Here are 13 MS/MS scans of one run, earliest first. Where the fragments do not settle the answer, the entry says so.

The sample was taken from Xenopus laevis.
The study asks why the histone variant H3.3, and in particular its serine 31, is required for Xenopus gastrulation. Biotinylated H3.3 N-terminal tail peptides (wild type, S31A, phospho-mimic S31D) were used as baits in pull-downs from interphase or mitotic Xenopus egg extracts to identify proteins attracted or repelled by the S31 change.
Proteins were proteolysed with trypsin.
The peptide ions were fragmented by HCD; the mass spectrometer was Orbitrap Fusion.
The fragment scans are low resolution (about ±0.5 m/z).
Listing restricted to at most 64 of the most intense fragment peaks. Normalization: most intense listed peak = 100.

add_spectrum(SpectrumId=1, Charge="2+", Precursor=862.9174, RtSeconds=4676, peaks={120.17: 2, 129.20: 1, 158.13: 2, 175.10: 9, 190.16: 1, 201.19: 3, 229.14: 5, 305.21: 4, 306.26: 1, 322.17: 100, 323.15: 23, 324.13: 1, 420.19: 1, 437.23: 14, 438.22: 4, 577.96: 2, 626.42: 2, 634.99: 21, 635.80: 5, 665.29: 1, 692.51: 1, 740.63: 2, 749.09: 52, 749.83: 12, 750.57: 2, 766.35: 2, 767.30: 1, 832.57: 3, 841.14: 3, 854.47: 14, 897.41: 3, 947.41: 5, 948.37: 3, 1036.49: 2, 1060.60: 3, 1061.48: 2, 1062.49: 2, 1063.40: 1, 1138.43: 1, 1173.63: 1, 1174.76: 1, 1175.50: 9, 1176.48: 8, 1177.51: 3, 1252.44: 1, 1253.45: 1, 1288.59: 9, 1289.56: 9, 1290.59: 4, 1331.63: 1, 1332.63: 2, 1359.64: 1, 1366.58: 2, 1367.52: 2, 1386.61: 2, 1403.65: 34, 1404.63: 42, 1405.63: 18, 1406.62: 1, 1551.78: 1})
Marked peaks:
mz,ion
175.10,y1 +R
322.17,y2 +F
437.23,y3 +D
665.29,y5 +LD
766.35,y6 +T
897.41,y7 +M
634.99,y10^2 +NTR
749.09,y12^2 +ID
229.14,b2 +LD
1060.60,b9
1173.63,b10 +L
1288.59,b11 +D
1403.65,b12 +D
305.21,y2-NH3
1366.58,y11-NH3
201.19,a2
120.17,imm F
438.22,y3 isotope
767.30,y6 isotope
1061.48,b9 isotope
1174.76,b10 isotope
1367.52,y11-NH3 isotope
First choice: LDIDNTRMTLDDFR
Match probability: 0.99
Chemical formula: C72H117N21O26S
Calculated mass: 1723.8199 Da
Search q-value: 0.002
Protein: Keratin, type I cytoskeletal 9 (KRT9, P35527)

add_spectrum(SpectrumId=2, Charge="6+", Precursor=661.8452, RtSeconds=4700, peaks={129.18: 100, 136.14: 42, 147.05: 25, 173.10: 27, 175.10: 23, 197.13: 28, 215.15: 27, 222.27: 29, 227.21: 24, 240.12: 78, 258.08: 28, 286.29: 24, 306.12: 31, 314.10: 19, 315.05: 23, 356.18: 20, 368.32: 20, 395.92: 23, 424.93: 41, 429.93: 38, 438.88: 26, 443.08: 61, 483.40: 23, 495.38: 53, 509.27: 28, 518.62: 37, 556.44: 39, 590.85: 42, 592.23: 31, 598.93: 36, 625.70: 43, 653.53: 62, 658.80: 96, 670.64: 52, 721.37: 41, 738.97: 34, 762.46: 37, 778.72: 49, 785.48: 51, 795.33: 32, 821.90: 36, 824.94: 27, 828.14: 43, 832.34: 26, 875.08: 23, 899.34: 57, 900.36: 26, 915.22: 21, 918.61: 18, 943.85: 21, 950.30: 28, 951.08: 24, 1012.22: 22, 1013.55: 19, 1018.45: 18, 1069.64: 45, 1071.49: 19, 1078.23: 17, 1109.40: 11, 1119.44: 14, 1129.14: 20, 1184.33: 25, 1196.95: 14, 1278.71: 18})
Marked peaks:
mz,ion
175.10,y1 +R
306.12,y2 +M
443.08,y3 +H
222.27,y3^2
556.44,y4 +L
670.64,y5 +N
785.48,y6 +D
899.34,y7 +N
1069.64,y9 +GL
368.32,b3-NH3
658.80,precursor-H2O^6
900.36,y7 isotope
First choice: QQQEGVSHLISIIKDNHEDIKLIEQGLNDNLHMR picked at isotope +1
Match probability: 0.90
Chemical formula: C169H278N52O56S
Calculated mass: 3964.0225 Da
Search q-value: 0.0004

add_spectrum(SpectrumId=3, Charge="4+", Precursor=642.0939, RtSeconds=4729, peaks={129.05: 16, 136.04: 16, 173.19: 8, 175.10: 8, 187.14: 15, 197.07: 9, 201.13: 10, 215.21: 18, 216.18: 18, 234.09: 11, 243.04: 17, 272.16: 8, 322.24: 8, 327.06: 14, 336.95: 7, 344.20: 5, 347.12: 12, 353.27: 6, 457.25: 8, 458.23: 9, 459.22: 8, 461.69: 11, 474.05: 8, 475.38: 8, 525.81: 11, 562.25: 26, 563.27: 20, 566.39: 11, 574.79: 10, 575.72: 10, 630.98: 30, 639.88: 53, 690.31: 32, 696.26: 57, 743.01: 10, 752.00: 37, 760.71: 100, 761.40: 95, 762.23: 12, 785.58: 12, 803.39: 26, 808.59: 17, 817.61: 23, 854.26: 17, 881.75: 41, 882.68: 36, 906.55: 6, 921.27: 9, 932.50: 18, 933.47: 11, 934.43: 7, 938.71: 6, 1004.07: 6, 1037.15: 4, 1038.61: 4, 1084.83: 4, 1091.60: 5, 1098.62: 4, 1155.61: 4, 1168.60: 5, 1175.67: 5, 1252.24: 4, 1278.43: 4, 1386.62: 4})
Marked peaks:
mz,ion
234.09,y2 +SK
347.12,y3 +L
475.38,y4 +Q
562.25,y5 +S
690.31,y6 +Q
803.39,y7 +L
932.50,y8 +E
461.69,b8^2
1278.43,b11 +VQE
639.88,b11^2
696.26,b12^2 +L
760.71,b13^2 +E
817.61,b14^2 +I
881.75,b15^2 +E
938.71,b16^2 +L
129.05,y1-H2O
216.18,y2-H2O
457.25,y4-H2O
458.23,y4-NH3
630.98,b11-H2O^2
752.00,b13-H2O^2
808.59,b14-H2O^2
1037.15,b18-H2O^2
201.13,a2
933.47,y8 isotope
First choice: EVTQ(deam)LRHGVQELEIELQSQLSK
Match probability: 0.70
Alternative assignments: EVTQLRHGVQ(deam)ELEIELQSQLSK - 0.20
Positional isomers that this scan does not fully resolve.
Protein: Keratin, type I cytoskeletal 9 (KRT9, P35527)

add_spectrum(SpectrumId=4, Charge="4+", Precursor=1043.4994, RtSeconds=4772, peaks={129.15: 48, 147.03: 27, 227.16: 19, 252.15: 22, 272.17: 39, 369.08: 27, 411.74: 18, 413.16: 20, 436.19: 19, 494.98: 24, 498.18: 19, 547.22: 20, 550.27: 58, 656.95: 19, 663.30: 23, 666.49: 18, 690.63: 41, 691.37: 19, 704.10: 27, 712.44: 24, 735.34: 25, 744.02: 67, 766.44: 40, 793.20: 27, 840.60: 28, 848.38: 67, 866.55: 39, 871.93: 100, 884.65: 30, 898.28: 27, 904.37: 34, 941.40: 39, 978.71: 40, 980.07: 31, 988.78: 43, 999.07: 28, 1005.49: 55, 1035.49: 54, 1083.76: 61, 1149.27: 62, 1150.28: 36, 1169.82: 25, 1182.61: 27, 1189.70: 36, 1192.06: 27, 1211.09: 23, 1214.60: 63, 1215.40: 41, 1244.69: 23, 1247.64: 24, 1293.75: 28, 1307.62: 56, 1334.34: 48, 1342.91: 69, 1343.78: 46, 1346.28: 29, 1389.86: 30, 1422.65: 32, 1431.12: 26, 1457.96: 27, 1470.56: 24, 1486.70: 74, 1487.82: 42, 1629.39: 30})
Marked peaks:
mz,ion
436.19,y3 +NM(ox)R
550.27,y4 +N
663.30,y5 +L
904.37,y7 +QL
1005.49,y8 +T
1389.86,y12
1486.70,y13 +P
744.02,y13^2
252.15,b2 +NH
898.28,b7
690.63,b18^3
1149.27,b20^2 +VE
766.44,b20^3
1214.60,b21^2 +M
848.38,b22^3 +N
1342.91,b24^2 +AA
980.07,b27^3 +PGV
871.93,b23^3 or y16^2
1487.82,y13 isotope
First choice: NHEEEMKDLRNVSTGDVNVEMNAAPGVDLTQLLNNM(ox)R picked at isotope +1
Match probability: 0.50
Alternative assignments: NHEEEMKDLRNVSTGDVN(deam)VEMNAAPGVDLTQLLNNM(ox)R - 0.20; NHEEEMKDLRN(deam)VSTGDVNVEMNAAPGVDLTQLLNNM(ox)R - 0.15
Deamidation and a 13C precursor both add about 1 Da.
Protein: Keratin, type I cytoskeletal 10 (KRT10, P13645)

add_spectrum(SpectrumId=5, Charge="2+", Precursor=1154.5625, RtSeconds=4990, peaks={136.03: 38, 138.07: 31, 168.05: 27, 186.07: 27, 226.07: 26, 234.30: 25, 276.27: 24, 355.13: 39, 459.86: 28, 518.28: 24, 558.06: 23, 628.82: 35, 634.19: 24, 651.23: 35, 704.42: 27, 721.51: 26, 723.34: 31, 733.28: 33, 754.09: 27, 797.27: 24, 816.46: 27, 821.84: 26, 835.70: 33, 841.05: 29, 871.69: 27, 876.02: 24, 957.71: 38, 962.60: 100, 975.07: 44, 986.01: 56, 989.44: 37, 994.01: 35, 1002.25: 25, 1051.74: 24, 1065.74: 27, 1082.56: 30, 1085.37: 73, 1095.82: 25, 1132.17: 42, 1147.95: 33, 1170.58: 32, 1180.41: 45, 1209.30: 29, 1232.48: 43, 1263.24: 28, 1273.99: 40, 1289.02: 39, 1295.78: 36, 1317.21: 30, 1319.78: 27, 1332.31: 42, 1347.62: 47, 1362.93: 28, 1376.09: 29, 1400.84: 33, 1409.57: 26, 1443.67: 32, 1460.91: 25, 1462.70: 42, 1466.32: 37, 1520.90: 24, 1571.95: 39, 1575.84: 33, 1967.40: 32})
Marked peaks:
mz,ion
276.27,y2 +EK
518.28,y4 +LE
989.44,y9
1232.48,y11 +DK
1347.62,y12 +D
1575.84,y14 +VE
355.13,b3 +LQI
634.19,b5 +QC(triox)
733.28,b6 +V
First choice: LQIQC(triox)VVEDDKVGTDVLEEK
Match probability: 0.40

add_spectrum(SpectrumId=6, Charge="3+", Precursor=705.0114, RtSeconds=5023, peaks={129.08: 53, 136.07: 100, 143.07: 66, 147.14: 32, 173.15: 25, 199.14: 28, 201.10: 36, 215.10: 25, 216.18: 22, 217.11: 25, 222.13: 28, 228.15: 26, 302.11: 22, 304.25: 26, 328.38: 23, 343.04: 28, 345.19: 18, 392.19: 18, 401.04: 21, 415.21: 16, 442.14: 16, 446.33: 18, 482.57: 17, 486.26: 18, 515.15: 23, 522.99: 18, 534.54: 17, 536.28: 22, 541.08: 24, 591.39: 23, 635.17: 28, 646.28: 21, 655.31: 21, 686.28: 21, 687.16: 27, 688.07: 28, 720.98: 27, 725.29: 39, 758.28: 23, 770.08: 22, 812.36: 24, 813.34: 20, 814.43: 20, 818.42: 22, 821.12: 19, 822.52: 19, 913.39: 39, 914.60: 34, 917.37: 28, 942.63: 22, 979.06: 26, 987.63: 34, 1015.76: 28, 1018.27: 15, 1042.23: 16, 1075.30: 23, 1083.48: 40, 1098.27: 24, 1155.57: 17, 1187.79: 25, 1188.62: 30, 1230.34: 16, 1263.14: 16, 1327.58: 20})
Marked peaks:
mz,ion
147.14,y1 +K
725.29,y7
812.36,y8 +S
913.39,y9 +T
1083.48,y11 +GI
1327.58,y13 +PF
720.98,y14^2 +I
143.07,b2 +AA
343.04,b4 +EA
442.14,b5 +V
515.15,b10^2
129.08,y1-H2O
217.11,y2-NH3
591.39,b12-H2O^2
First choice: AAEAVDDIPFGITSSDAAFSK picked at isotope +1
Match probability: 0.99
Chemical formula: C93H142N22O34
Calculated mass: 2111.0059 Da
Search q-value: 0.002
Protein: Protein disulfide-isomerase (p4hb.S, Q7SY98)

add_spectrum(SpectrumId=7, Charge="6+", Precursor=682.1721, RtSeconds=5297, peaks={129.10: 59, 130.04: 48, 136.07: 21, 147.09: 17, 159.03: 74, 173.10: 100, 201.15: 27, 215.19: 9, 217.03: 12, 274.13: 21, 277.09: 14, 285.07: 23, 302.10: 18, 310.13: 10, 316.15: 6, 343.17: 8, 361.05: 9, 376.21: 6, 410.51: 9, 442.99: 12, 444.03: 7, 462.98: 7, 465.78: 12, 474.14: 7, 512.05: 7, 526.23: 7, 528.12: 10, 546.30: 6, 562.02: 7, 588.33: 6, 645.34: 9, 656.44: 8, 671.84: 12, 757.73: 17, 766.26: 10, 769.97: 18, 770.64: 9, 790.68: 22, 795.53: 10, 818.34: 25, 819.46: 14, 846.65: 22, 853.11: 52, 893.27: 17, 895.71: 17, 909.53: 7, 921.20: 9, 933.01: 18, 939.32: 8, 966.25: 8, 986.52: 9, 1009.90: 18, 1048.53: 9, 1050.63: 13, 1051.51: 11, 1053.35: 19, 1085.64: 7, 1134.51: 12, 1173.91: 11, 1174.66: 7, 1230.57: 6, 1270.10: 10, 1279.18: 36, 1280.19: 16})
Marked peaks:
mz,ion
147.09,y1 +K
310.13,y2 +Y
528.12,y4 +AF
656.44,y5 +K
410.51,y6^2 +Y
846.65,y13^2
1173.91,y18^2
1230.57,y19^2 +I
853.11,y20^3 +P
895.71,y21^3 +K
1009.90,y24^3 +NDI
1053.35,y25^3 +M
201.15,b2 +TV
766.26,b12^2
770.64,b18^3
129.10,y1-H2O
1174.66,y9-H2O
173.10,a2
136.07,imm Y
159.03,imm W
First choice: TVWDWELMNDIKPIWQRPSKEIEEDEYKAFYK picked at isotope +1
Match probability: 0.80
Alternative assignments: TVWDWELMNDIKPIWQ(deam)RPSKEIEEDEYKAFYK - 0.15
Deamidation and a 13C precursor both add about 1 Da.

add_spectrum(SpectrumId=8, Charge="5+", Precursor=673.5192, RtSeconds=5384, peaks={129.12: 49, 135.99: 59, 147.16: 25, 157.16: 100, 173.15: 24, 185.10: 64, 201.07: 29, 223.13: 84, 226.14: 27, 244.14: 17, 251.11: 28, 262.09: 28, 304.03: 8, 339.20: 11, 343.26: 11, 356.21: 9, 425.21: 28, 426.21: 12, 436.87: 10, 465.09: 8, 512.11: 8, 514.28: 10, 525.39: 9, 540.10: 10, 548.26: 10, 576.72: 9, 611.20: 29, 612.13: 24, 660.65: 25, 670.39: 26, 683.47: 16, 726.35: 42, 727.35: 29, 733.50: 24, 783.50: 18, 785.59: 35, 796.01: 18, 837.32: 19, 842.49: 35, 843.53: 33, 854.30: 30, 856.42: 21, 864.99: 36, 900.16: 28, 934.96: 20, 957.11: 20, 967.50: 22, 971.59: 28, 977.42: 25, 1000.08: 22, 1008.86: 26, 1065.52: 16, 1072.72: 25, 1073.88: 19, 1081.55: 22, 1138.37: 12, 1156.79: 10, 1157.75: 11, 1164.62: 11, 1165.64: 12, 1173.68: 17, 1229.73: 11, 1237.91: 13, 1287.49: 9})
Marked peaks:
mz,ion
147.16,y1 +K
262.09,y2 +D
425.21,y3 +Y
611.20,y4 +W
726.35,y5 +D
854.30,y6 +Q
967.50,y7 +I
1081.55,y17^2
1173.68,y19^2 +AL
977.42,y24^3
185.10,b2 +LA
548.26,b5 +SYL
785.59,b14^2
842.49,b15^2 +N
957.11,b17^2 +ND
129.12,y1-H2O
837.32,y6-NH3
1164.62,y19-H2O^2
157.16,a2
244.14,a3 or y2-H2O
135.99,imm Y
First choice: LASYLDKVQALEEANNDLENKIQDWYDK with a calcium ion in place of two protons (+37.947 Da) (unlocalised)
Match probability: 0.90
Protein: Keratin, type I cytoskeletal 9 (KRT9, P35527)

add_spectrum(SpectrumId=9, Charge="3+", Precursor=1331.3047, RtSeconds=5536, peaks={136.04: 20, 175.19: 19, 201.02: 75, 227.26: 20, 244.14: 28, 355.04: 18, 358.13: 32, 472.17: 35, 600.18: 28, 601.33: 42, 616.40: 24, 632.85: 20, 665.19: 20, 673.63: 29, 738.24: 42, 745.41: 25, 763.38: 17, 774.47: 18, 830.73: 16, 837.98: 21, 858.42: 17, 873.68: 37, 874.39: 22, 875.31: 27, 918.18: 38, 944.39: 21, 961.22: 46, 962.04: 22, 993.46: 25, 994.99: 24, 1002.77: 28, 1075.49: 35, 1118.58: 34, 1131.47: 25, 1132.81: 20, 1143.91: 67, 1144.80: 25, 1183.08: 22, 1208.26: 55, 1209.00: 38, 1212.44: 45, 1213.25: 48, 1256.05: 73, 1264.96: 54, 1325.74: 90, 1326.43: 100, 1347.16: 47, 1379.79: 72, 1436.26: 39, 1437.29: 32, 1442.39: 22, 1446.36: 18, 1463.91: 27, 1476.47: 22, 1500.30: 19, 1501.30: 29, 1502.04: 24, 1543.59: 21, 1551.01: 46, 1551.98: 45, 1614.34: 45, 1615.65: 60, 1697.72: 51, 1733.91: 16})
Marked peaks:
mz,ion
175.19,y1 +R
616.40,y5
873.68,y7 +KE
1118.58,y10 +SSA
918.18,y17^2
1075.49,y20^2 +EVS
1143.91,y21^2 +H
1209.00,y22^2 +E
1264.96,y23^2 +I
1379.79,y25^2 +TQ
1436.26,y26^2 +I
1500.30,y27^2 +Q
1551.01,y28^2 +T
1615.65,y29^2 +E
1212.44,y32^3 +NQY
358.13,b3 +DIE
472.17,b4 +N
600.18,b5 +Q
763.38,b6 +Y
993.46,b8 +ET
1463.91,b12
745.41,y6 or b6-H2O
874.39,b7-H2O or y16^2
1325.74,precursor-H2O^3
136.04,imm Y
First choice: DIENQYETQITQIEHEVSSSGQEVQ(deam)SSAKEVTQLR
Match probability: 0.70
Alternative assignments: DIENQYETQITQIEHEVSSSGQ(deam)EVQSSAKEVTQLR - 0.25
Positional isomers that this scan does not fully resolve.
Protein: Keratin, type I cytoskeletal 9 (KRT9, P35527)

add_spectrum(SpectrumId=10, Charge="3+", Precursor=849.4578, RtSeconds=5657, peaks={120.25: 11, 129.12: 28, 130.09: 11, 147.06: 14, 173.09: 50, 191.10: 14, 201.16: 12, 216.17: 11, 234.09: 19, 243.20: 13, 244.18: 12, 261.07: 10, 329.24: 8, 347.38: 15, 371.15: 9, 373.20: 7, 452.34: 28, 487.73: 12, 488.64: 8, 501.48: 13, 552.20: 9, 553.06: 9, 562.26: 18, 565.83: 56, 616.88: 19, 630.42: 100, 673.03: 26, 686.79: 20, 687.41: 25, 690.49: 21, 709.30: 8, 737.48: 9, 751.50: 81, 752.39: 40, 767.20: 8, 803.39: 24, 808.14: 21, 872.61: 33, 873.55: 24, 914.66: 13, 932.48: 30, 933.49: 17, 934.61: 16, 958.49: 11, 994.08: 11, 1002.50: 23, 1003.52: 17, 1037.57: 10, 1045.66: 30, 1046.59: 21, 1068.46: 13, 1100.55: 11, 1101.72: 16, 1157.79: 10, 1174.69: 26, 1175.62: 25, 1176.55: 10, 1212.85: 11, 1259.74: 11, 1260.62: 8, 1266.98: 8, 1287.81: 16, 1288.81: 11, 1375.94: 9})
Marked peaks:
mz,ion
147.06,y1 +K
234.09,y2 +S
562.26,y5 +SQL
690.49,y6 +Q
803.39,y7 +L
932.48,y8 +E
1174.69,y10 +EI
1287.81,y11 +L
709.30,b6
452.34,b8^2 +HG
1002.50,b9 +V
565.83,b10^2 +Q
1259.74,b11 +E
630.42,b11^2
686.79,b12^2 +L
751.50,b13^2 +E
808.14,b14^2 +I
872.61,b15^2 +E
1100.55,b19^2
129.12,y1-H2O
216.17,y2-H2O
201.16,a2
1045.66,y9 or y18-NH3^2
933.49,y8 isotope
1003.52,b9 isotope
1260.62,b11 isotope
1288.81,y11 isotope
First choice: EVT(-h2o)QLRHGVQELEIELQSQLSK
Match probability: 0.45
Alternative assignments: E(-h2o)VTQLRHGVQELEIELQSQLSK - 0.40
Positional isomers that this scan does not fully resolve.
Protein: Keratin, type I cytoskeletal 9 (KRT9, P35527)

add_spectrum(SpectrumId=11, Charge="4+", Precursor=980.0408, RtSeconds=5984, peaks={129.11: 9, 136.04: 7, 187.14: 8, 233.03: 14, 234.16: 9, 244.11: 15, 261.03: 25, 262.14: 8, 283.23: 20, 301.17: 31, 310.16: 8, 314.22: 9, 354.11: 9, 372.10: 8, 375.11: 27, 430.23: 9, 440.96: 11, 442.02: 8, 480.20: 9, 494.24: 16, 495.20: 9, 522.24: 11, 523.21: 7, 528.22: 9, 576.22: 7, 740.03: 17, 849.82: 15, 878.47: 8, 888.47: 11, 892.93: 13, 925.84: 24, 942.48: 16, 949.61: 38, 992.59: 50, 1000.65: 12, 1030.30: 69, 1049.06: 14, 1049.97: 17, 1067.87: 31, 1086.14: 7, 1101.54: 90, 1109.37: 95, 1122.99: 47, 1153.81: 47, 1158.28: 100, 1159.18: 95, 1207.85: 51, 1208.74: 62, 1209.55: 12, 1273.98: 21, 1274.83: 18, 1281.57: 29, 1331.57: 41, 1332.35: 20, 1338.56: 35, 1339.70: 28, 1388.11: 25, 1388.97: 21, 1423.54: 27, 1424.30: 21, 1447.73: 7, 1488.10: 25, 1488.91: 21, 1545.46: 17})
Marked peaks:
mz,ion
310.16,y2 +YK
1109.37,y19^2
740.03,y19^3
1273.98,y22^2 +CII
849.82,y22^3
1331.57,y23^2 +D
1388.11,y24^2 +L
925.84,y24^3
1423.54,y25^2 +A
949.61,y25^3
1488.10,y26^2 +E
992.59,y26^3
1030.30,y27^3 +L
1067.87,y28^3 +L
1101.54,y29^3 +T
1153.81,y31^3 +GV
187.14,b2 +EG
301.17,b3 +N
372.10,b4 +A
942.48,b10
129.11,y1-H2O
283.23,b3-H2O
354.11,b4-H2O
136.04,imm Y
First choice: EGNASGVTLLEALDCIIPPQRPTAKPLRLPLQDVYK picked at isotope +1
Match probability: 0.90
Chemical formula: C175H291N47O52S
Calculated mass: 3915.1292 Da
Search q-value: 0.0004
Protein: Elongation factor 1-alpha, oocyte form (eef1ao, P17507)

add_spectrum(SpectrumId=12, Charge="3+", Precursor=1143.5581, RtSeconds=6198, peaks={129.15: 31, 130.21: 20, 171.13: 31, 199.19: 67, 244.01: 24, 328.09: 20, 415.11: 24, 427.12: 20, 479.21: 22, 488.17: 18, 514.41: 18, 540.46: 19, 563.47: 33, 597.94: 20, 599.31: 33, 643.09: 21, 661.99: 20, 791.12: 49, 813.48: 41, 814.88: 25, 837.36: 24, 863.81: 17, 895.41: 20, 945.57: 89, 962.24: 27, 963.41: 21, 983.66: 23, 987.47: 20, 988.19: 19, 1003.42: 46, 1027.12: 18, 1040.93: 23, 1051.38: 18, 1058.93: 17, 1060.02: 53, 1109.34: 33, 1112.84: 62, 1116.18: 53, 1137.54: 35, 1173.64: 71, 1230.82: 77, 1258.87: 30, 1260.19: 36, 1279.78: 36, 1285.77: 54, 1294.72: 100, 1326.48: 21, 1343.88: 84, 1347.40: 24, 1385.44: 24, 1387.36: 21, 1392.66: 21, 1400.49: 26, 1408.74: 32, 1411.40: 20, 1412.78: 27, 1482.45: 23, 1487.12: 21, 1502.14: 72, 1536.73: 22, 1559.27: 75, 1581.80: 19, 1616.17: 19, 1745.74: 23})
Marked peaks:
mz,ion
599.31,y4
983.66,y7 +IRD
563.47,y9^2 +AA
895.41,y15^2
1003.42,y17^2 +DT
1060.02,y18^2 +L
1230.82,y21^2 +IDI
1294.72,y22^2 +Q
863.81,y22^3
1343.88,y23^2 +V
1408.74,y24^2 +E
1502.14,y26^2 +GE
1559.27,y27^2 +D
1616.17,y28^2 +L
199.19,b2 +VV
427.12,b4 +LD
171.13,a2
1137.54,precursor-H2O^3
First choice: VVLDGEEVQIDILDTAGQ(deam)EDYAAIRDNYFR
Match probability: 0.65
Alternative assignments: VVLDGEEVQIDILDTAGQEDYAAIRDN(deam)YFR - 0.15
Positional isomers that this scan does not fully resolve.

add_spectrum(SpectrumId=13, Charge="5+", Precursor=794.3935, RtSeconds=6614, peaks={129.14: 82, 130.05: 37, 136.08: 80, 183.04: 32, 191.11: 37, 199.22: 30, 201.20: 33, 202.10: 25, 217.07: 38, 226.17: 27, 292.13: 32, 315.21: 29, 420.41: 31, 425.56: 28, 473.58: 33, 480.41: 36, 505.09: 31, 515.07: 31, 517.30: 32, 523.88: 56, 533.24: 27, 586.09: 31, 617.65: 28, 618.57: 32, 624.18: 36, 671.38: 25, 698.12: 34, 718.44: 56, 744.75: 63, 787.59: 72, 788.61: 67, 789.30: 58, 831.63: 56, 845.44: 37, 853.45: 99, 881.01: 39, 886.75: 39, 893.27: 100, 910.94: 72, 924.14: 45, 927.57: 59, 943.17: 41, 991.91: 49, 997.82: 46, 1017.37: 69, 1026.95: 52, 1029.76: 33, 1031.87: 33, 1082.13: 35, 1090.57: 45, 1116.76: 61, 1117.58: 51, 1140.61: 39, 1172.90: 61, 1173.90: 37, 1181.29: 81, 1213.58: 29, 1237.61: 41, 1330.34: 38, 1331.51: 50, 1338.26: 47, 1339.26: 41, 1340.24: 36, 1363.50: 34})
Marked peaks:
mz,ion
617.65,y9^2
1116.76,y18^2
1181.29,y19^2 +E
1237.61,y20^2 +L
1338.26,y22^2 +SN
292.13,b3 +YGA
533.24,b5 +QL
718.44,b7 +GQ
831.63,b8 +I
129.14,y1-H2O
1213.58,b32-H2O^3 or b32-NH3^3
136.08,imm Y
First choice: YGAQLGQIQSMISNLEAQLVDLRSDMERQNHEYK picked at isotope +3
Match probability: 0.90
Chemical formula: C168H270N50O57S2
Calculated mass: 3963.9207 Da